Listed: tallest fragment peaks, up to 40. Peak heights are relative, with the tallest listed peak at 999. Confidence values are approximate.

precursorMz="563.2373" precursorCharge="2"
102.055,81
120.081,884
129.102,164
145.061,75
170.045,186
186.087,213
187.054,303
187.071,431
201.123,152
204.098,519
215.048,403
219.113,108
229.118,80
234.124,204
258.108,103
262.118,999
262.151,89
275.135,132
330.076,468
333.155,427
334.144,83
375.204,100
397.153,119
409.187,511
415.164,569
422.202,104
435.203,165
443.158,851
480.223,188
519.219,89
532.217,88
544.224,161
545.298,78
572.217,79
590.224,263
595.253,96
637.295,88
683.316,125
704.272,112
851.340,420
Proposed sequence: C[Pyro-carbamidomethyl]ADLFNFANA (0.75); else something else (0.25)
Measured neutral mass: 1124.460 Da
Assigned peaks:
120.081 imm. F
186.087 y2-H2O
187.054 a2
187.071 y2-NH3
201.123 int(DL-CO)
204.098 y2
215.048 b2
219.113 int(FA)
229.118 int(DL)
234.124 int(FN-CO)
258.108 y3-NH3
262.118 int(FN)
275.135 y3
330.076 b3
333.155 int(NFA)
375.204 int(LFN)
409.187 int(FNF)
415.164 a4
422.202 y4
443.158 b4
480.223 int(FNFA)
519.219 y5-NH3
572.217 b5-H2O
590.224 b5
683.316 y6
704.272 b6
851.340 b7

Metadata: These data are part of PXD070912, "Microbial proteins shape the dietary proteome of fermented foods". The sample: material: tempeh; extract: SDS lysate, S-Trap tryptic peptides. The peptides come from proteins digested with trypsin. Spectra were acquired by HCD fragmentation; the instrument was Orbitrap Exploris 480.